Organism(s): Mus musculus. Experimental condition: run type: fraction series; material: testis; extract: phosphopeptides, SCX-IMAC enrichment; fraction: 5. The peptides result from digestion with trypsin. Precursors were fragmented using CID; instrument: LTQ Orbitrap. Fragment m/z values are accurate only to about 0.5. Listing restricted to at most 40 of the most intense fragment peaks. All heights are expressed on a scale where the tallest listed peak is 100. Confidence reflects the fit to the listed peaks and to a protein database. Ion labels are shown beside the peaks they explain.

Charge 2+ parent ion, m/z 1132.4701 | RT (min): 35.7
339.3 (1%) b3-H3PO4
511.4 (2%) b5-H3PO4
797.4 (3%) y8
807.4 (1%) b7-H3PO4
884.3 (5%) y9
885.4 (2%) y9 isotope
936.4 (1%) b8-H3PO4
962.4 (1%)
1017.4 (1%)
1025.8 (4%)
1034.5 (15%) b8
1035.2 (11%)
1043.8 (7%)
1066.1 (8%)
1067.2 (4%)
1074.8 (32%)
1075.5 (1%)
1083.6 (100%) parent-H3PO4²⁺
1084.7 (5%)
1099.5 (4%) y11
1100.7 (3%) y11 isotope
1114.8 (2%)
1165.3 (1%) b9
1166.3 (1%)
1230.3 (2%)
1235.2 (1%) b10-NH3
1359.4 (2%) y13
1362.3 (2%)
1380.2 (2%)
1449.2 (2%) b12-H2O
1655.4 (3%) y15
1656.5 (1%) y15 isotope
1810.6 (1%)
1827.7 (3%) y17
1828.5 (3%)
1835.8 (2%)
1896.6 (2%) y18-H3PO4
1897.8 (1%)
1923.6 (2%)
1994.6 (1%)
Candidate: RLS(ph)GDS(ph)EEMSQSPTGLGQPK
Estimated confidence: 0.99
Elemental formula: C85H144N26O40P2S
Calculated monoisotopic mass: 2262.9229 Da
Precursor error: +1.2 ppm
Matched intensity: 62%
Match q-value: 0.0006
Protein's organism: Mus musculus
Neutral mass: 2262.926 Da